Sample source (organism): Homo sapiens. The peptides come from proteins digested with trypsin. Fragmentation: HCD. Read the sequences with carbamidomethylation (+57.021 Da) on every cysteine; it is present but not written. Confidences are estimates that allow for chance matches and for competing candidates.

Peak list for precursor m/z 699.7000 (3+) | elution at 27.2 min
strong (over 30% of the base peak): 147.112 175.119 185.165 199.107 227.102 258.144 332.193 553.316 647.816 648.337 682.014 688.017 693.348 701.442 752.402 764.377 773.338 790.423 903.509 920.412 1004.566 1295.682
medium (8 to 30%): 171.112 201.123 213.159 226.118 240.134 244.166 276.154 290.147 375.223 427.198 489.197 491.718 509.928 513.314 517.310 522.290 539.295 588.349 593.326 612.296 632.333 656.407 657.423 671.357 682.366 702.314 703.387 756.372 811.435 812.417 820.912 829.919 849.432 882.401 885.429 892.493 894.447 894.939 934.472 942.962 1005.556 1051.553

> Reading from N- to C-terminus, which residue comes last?
Lysine, written K.

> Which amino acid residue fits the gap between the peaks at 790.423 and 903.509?
Gap of 113.086 observed, consistent with residue mass 113.084 for leucine or isoleucine (L/I).

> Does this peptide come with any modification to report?
No.

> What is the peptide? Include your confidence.
* VLPEFDTPGHTLSWGKGQK, probability 0.99

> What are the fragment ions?
185.17 a2
648.34 y12^2+
147.11 y1
790.42 y7
258.14 y2-17
1004.57 y9
1295.68 y12
332.19 y3
903.51 y8
829.92 y15^2+
213.16 b2
489.20 internal PEFD
517.31 y5
820.91 y15-18^2+
942.96 y17^2+
885.43 y16-18^2+
703.39 y6
756.37 y14^2+
894.45 y16^2+

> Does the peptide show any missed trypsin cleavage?
Yes, 1; the enzyme did not cut after K16.

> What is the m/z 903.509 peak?
The m/z 903.509 peak is y8, meaning the last 8 residues (LSWGKGQK), charge 1+.